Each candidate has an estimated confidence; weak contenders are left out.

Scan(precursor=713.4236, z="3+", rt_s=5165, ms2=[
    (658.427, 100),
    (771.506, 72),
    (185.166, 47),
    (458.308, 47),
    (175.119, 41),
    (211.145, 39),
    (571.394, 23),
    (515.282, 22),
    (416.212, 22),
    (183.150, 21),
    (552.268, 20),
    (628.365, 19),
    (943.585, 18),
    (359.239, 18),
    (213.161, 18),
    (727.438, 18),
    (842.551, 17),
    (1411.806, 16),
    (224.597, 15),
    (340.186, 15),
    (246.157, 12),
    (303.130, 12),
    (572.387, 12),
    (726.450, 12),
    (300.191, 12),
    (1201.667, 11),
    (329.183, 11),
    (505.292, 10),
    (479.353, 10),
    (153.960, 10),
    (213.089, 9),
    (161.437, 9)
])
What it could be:
1. LVSSQLVPLEETALSLVLAR (prob. 99%)
Calculated monoisotopic mass: 2137.2358 Da | Precursor error: +6.1 ppm | Intensity explained: 85% | Source protein: MKT1 protein (SMACR_02537, A0A8S8ZSS4) | Residues: 369-388 | Measured neutral mass: 2137.249 Da
Annotated peaks:
y1+: 175.119
internal-PL-CO: 183.150
a2+: 185.166
internal-PL: 211.145
b2+: 213.161
y2+: 246.157
b3+: 300.191
internal-SSQ: 303.130
internal-SQL: 329.183
internal-PLE: 340.186
y3+: 359.239
internal-SSQL: 416.212
y4+: 458.308
b5+: 515.282
y5+: 571.394
b6+: 628.365
y6+: 658.427
b7+: 727.438
y7+: 771.506
y8+: 842.551
y9+: 943.585
y11+: 1201.667
y13+: 1411.806

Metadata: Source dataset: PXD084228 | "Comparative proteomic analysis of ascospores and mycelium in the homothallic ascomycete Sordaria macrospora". organism=Sordaria macrospora. Conditions of this sample: genotype: wild type; medium: SWG medium. Cleaved with trypsin. Instrument used: Q Exactive HF. Fragmentation used: HCD.